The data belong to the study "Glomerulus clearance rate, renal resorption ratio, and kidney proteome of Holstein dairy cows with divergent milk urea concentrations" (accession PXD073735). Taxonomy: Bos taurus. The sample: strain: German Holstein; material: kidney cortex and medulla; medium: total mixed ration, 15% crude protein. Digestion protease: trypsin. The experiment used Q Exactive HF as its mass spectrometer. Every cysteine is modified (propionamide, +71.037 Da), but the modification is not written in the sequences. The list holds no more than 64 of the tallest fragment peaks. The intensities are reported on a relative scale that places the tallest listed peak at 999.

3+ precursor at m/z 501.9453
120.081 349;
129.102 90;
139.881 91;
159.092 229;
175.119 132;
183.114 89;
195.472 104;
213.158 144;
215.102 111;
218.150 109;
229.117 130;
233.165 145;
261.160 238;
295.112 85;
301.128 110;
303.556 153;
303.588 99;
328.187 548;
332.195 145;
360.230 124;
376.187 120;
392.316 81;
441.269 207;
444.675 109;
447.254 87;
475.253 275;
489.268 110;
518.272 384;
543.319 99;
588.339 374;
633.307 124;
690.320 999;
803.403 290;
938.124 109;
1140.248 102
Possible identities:
- IDVLFIIGDWNAK (prob. 99%)
Modified residues: none
Chemical formula: C72H110N16O19
Matched intensity: 75%
Cleavages seen: 9 of 12
Precursor neutral mass: 1502.814 Da
Stretches of unproven order: I1-D2, G8-D9, A12-K13
Ion assignments: 120.081 -> Imm-F, 129.102 -> y1-H2O, 159.092 -> Imm-W, 213.158 -> internal VL, 215.102 -> internal DV, 218.150 -> y2, 229.117 -> b2, 233.165 -> internal LF-CO, 261.160 -> internal LF, 301.128 -> internal WN, 328.187 -> b3, 332.195 -> y3, 360.230 -> internal VLF, 441.269 -> b4, 475.253 -> internal DVLF, 518.272 -> y4, 588.339 -> b5, 690.320 -> y6, 803.403 -> y7